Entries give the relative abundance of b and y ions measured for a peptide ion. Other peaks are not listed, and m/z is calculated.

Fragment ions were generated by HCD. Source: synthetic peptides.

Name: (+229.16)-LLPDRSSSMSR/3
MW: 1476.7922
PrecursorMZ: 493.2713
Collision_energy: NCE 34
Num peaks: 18
175.119 37 y1
262.151 6 y2
343.254 24 b1
393.191 6 y3
405.698 100 y7^2
412.763 19 b5^2
456.279 3 b6^2
456.338 55 b2
480.223 14 y4
499.795 4 b7^2
511.738 9 y9^2
543.311 19 b8^2
567.255 18 y5
568.280 14 y10^2
608.831 18 b9^2
652.348 27 b10^2
654.288 27 y6
668.418 35 b4

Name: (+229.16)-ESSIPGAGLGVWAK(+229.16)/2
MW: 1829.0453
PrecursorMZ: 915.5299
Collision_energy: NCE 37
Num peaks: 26
359.213 20 b1
376.276 30 y1
446.245 19 b2
447.313 27 y2
533.277 100 b3
592.853 5 y10^2
633.392 42 y3
646.361 62 b4
732.461 7 y4
743.414 2 b5
789.482 19 y5
800.435 7 b6
871.472 7 b7
902.566 5 y6
928.494 9 b8
959.588 14 y7
1030.625 7 y8
1041.578 5 b9
1087.646 7 y9
1098.599 9 b10
1184.699 65 y10
1197.668 7 b11
1297.783 3 y11
1383.747 2 b12
1454.784 2 b13
1471.847 3 y13

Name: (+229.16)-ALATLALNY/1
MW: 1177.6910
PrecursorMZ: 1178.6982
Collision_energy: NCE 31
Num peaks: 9
296.124 2 y2
301.207 17 b1
414.291 28 b2
485.328 40 b3
586.376 67 b4
699.460 66 b5
770.497 100 b6
883.581 33 b7
997.624 17 b8

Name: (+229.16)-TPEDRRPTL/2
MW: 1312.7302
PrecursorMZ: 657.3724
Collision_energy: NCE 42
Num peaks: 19
132.102 1 y1
233.150 6 y2
321.706 9 y5^2
330.202 17 y3
331.218 100 b1
379.219 3 y6^2
414.724 9 b5^2
486.303 33 y4
492.267 14 y8^2
492.775 20 b6^2
541.301 4 b7^2
557.313 27 b3
591.825 34 b8^2
642.405 80 y5
672.340 93 b4
757.432 8 y6
828.441 8 b5
983.527 8 y8
984.542 3 b6

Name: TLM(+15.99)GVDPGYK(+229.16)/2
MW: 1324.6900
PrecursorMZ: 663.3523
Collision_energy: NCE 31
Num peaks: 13
215.139 4 b2
362.174 4 b3
376.276 13 y1
518.264 4 b5
539.339 5 y2
556.286 2 y8^2
596.361 6 y3
633.291 4 b6
693.413 100 y4
808.440 37 y5
907.509 4 y6
964.530 14 y7
1111.566 1 y8

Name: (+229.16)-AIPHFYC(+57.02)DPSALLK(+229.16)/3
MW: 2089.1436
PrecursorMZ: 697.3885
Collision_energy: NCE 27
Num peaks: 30
301.207 1 b1
324.705 26 b4^2
376.276 18 y1
398.239 28 b5^2
414.291 10 b2
429.287 15 y6^2
479.771 18 b6^2
489.360 20 y2
511.344 2 b3
559.786 14 b7^2
566.815 1 y8^2
602.444 15 y3
617.300 100 b8^2
648.403 14 b4
665.826 4 b9^2
673.481 9 y4
709.342 7 b10^2
721.881 3 y10^2
744.861 11 b11^2
760.513 6 y5
795.471 4 b5
801.403 12 b12^2
838.937 2 y12^2
857.566 45 y6
857.945 3 b13^2
958.535 1 b6
972.593 9 y7
1132.623 7 y8
1233.592 3 b8
1295.687 3 y9

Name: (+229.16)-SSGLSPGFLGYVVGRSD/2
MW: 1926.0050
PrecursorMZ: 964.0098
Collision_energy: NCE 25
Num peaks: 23
221.077 1 y2
317.202 27 b1
404.234 19 b2
434.199 24 y4
461.256 12 b3
533.268 16 y5
574.340 53 b4
632.336 12 y6
661.372 100 b5
795.400 6 y7
815.446 6 b7
852.421 18 y8
853.975 39 b15^2
897.491 50 b16^2
962.514 15 b8
1075.599 14 b9
1132.620 6 b10
1169.595 4 y11
1266.648 54 y12
1295.683 12 b11
1353.680 28 y13
1493.820 12 b13
1523.785 8 y15

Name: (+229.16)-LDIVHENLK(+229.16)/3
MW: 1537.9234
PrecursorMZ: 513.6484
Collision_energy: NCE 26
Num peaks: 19
343.254 1 b1
366.726 2 y4^2
376.276 41 y1
404.250 75 b5^2
435.256 64 y5^2
458.281 25 b2
468.771 70 b6^2
484.790 4 y6^2
489.360 30 y2
525.793 50 b7^2
541.332 18 y7^2
571.365 30 b3
582.335 18 b8^2
598.845 2 y8^2
603.403 71 y3
670.434 100 b4
732.445 67 y4
807.493 10 b5
869.504 8 y5

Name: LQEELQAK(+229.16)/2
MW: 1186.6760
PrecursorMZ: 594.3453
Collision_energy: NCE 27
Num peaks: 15
242.150 76 b2
344.731 4 y4^2
371.193 28 b3
376.276 52 y1
447.313 91 y2
473.774 7 y6^2
500.235 34 b4
537.803 10 y7^2
575.371 100 y3
613.319 18 b5
688.456 47 y4
741.378 9 b6
812.415 5 b7
817.498 27 y5
946.541 63 y6

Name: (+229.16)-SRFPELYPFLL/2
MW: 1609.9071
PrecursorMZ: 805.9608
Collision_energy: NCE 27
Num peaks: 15
245.186 8 y2
423.737 4 b5^2
473.303 2 b2
480.279 3 b6^2
489.307 26 y4
561.811 24 b7^2
610.337 17 b8^2
620.372 3 b3
652.370 5 y5
683.871 58 b9^2
740.414 100 b10^2
846.467 3 b5
959.551 5 b6
1122.615 24 b7
1366.736 4 b9